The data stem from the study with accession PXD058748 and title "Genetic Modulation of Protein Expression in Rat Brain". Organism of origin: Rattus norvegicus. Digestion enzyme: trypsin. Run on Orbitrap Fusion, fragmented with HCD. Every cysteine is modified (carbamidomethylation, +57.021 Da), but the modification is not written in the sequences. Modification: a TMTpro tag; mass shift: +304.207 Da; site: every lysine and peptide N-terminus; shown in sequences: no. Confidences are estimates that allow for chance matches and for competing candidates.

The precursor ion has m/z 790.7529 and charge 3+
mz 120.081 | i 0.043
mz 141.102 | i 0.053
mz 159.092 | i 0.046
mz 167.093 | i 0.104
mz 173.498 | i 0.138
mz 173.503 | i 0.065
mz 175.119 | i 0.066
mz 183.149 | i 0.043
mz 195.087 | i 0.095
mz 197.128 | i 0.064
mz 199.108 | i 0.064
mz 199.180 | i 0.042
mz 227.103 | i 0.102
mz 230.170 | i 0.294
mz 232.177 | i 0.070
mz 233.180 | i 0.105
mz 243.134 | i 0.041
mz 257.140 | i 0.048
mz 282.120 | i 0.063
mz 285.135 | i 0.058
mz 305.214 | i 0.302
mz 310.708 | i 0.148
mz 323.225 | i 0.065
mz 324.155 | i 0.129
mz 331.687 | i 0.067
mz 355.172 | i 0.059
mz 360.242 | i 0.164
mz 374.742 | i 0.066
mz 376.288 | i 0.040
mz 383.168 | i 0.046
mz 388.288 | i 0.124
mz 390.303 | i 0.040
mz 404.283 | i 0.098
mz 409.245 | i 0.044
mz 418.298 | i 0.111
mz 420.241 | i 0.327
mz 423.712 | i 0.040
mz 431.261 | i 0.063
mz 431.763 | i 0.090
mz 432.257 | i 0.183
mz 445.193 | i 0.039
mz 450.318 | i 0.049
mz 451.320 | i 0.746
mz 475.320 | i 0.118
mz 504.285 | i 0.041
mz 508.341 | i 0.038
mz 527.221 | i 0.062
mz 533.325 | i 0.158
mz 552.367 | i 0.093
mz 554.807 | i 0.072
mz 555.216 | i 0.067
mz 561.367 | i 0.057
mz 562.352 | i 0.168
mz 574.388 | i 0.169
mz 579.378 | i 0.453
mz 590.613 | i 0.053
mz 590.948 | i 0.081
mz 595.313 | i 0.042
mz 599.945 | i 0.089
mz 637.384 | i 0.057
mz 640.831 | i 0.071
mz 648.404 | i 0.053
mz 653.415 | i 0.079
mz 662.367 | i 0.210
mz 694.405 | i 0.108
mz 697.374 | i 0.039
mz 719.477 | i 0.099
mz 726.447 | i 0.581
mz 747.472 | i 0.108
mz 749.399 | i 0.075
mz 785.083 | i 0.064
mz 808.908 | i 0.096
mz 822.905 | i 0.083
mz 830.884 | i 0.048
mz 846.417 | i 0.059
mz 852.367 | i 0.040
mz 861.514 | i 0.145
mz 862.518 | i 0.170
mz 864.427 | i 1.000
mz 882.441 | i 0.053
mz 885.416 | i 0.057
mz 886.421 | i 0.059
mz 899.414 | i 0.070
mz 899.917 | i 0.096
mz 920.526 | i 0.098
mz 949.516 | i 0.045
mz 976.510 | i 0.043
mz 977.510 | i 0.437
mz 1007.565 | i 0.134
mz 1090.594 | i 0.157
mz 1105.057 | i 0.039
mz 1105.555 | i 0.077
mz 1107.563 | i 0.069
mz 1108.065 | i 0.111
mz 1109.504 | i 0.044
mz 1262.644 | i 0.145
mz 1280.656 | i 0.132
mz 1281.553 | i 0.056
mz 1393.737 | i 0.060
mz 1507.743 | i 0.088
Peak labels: 451.320 [y1 +K]; 579.378 [y2 +Q]; 726.447 [y3 +F]; 432.257 [y4^2 +H]; 920.526 [y5 +G]; 1007.565 [y6 +S]; 504.285 [y6^2]; 554.807 [y7^2 +T]; 1280.656 [y9 +GD]; 640.831 [y9^2]; 1393.737 [y10 +I]; 697.374 [y10^2]; 420.241 [b1 +D]; 533.325 [b2 +L]; 662.367 [b3 +E]; 749.399 [b4 +S]; 864.427 [b5 +D]; 977.510 [b6 +I]; 1090.594 [b7 +I]; 1262.644 [b9 +GD]; 1507.743 [b12 +TSG]; 822.905 [b13^2 +H]; 561.367 [y2-H2O]; 562.352 [y2-NH3]; 846.417 [b5-H2O]; 949.516 [a6]; 785.083 [parent-NH3^3]; 167.093 [int GH-CO]; 195.087 [int GH]; 243.134 [int LE]; 257.140 [int HF-CO]; 282.120 [int SGH]; 285.135 [int HF]; 383.168 [int TSGH]; 445.193 [int LESD]; 120.081 [Imm-F]; 305.214 [intact tag]
Ranking:
#1 DLESDIIGDTSGHFQK, 0.99
PTMs: only the fixed ones | Calculated mass: 2369.2360 Da | Mass error: +0.4 ppm | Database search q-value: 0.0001